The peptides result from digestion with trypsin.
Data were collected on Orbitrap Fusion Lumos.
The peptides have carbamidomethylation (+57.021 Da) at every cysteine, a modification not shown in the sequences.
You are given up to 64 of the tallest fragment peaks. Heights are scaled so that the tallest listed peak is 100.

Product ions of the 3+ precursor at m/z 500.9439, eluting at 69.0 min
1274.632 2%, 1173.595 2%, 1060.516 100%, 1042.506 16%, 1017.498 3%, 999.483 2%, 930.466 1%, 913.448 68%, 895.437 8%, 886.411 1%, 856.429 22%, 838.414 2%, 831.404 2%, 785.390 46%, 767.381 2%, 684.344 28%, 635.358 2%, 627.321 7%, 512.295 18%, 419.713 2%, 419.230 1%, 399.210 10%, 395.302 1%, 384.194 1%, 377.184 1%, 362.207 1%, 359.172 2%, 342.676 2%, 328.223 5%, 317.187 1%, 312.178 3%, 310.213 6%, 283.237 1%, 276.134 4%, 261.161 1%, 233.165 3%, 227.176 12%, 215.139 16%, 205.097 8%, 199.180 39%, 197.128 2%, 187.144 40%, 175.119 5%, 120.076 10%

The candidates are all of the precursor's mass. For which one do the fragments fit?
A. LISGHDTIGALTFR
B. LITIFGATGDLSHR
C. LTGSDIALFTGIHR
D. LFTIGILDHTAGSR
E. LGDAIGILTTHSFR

Which one? B, LITIFGATGDLSHR.

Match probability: 0.99
Marked peaks: {"y1": 175.119, "IT-CO internal": 187.144, "IT-H2O internal": 197.128, "a2": 199.180, "FG internal": 205.097, "IT internal": 215.139, "b2": 227.176, "IF-CO internal": 233.165, "IF internal": 261.161, "FGA internal": 276.134, "b3-H2O": 310.213, "y2": 312.178, "b3": 328.223, "y6(2+)": 342.676, "TIF internal": 362.207, "FGAT internal": 377.184, "y7-H2O(2+)": 384.194, "y3": 399.210, "TIFG internal": 419.230, "y8-H2O(2+)": 419.713, "y4": 512.295, "y5": 627.321, "y6": 684.344, "y7-H2O": 767.381, "y7": 785.390, "y8-H2O": 838.414, "y8": 856.429, "y9-H2O": 895.437, "y9": 913.448, "y10-H2O": 1042.506, "y10": 1060.516, "y11": 1173.595}